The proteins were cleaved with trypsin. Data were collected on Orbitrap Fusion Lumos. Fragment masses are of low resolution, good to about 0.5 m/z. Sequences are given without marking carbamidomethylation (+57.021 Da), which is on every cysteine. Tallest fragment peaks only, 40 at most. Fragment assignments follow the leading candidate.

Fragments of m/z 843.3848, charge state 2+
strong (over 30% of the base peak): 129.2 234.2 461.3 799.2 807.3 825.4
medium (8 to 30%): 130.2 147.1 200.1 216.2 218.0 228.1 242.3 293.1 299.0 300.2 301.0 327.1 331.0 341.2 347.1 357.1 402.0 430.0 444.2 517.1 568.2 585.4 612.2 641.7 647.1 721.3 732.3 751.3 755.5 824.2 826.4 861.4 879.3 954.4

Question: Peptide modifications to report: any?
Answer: Nope.

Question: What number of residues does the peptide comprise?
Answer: The peptide is 14 residues long.

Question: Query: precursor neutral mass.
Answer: 1684.755 Da, obtained as 2 × (m/z − 1.00728).

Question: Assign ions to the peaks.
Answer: 129.2 (y1-H2O+), 147.1 (y1+), 234.2 (y2+), 242.3 (b2+), 347.1 (y3+), 402.0 (b3+), 444.2 (y4-NH3+), 461.3 (y4+), 647.1 (y6+), 732.3 (b6+), 807.3 (y7+), 861.4 (b7-H2O+), 879.3 (b7+), 954.4 (y8+)

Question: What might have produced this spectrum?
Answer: KLCNSEFCGENLSK (very strong)

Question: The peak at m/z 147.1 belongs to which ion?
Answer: m/z 147.1 is assigned as y1+, that is, the last residue (K), charge 1+.

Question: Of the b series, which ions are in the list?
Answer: b2, b3, b6 and b7.